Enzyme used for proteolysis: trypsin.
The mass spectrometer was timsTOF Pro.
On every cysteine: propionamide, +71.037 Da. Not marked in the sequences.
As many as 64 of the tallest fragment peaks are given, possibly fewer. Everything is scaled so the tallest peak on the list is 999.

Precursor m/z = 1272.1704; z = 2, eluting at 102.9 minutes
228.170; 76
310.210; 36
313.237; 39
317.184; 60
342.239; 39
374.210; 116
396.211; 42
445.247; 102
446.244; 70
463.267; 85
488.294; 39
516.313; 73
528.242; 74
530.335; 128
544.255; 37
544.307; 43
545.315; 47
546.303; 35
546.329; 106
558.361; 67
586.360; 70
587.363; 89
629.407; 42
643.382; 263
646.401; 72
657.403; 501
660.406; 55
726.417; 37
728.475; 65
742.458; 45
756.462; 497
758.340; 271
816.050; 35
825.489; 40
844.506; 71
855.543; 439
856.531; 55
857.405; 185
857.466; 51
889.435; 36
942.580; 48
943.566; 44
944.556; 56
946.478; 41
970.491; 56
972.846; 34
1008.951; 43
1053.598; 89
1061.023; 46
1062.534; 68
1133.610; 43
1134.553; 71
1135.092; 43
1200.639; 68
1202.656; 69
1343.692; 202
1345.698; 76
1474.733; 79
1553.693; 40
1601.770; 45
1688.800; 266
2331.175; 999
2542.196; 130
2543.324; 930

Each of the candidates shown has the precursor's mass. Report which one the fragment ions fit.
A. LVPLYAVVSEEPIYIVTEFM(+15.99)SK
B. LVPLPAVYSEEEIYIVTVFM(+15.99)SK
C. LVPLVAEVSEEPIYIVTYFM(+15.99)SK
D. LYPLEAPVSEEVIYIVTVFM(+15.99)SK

The answer is LVPLYAVVSEEPIYIVTEFM(+15.99)SK, option A. Compare the matched b and y ions: 16 for A, 6 for B, 4 for C and 2 for D.

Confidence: 99%
Annotation: y_20 2331.175 | prec 2543.324 | b_6 657.403 | b_7 756.462 | b_8 855.543 | y_6 758.340 | y_14 1688.800 | int. PLYAVV 643.382 | y_11 1343.692 | y_7 857.405 | b_10-H2O 1053.598 | y_4 528.242 | b_5 586.360 | b_11 1200.639 | a_5 558.361 | y_3-CH4SO 317.184 | y_8 970.491 | b_9 942.580 | y_18++ 1061.023 | y_13 1601.770 | b_3 310.210